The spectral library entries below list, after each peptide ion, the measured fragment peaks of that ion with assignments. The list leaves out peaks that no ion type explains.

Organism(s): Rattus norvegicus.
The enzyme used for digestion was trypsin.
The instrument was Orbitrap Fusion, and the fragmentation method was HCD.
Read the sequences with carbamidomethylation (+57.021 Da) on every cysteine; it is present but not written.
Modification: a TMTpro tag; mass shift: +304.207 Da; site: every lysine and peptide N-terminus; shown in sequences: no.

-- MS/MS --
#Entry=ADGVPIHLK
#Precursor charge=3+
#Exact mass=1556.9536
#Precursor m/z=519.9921
305.214 22 = whole tag
348.203 8 = internal-PIH
348.256 4 = a1
351.235 20 = y3^2
376.252 10 = b1
451.320 83 = y1
491.278 23 = b2
548.300 55 = b3
564.404 54 = y2
619.374 44 = a4
647.368 100 = b4
701.462 17 = y3
744.421 8 = b5
829.509 5 = a6
857.505 14 = b6
Estimated confidence: near certain, 99%

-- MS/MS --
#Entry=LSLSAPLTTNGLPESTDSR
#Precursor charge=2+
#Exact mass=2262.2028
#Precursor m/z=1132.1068
158.092 7 = y1-NH3
175.119 12 = y1
183.149 3 = internal-PL-CO
211.144 3 = internal-PL
227.103 8 = internal-PE
244.140 4 = y2-H2O
245.124 6 = y2-NH3
262.151 100 = y2
305.214 27 = whole tag
314.134 3 = internal-PES
390.303 34 = a1
418.298 58 = b1
477.336 6 = a2
487.320 14 = b2-H2O
505.330 46 = b2
530.208 8 = internal-PESTD
565.258 20 = y5
584.303 3 = internal-PLTTNG
590.419 15 = a3
600.403 10 = b3-H2O
618.414 22 = b3
677.452 5 = a4
687.436 21 = b4-H2O
705.446 41 = b4
748.488 9 = a5
758.472 17 = b5-H2O
774.326 7 = y7-NH3
776.483 31 = b5
791.352 31 = y7
904.435 3 = y8
961.458 10 = y9
986.618 6 = b7
1058.473 4 = y10-NH3
1075.501 5 = y10
1176.550 6 = y11
1277.596 6 = y12
1469.719 5 = y14-H2O
1487.732 26 = y14
1558.770 5 = y15
1645.804 9 = y16
1758.881 3 = y17
1845.921 9 = y18
Estimated confidence: near certain, 99%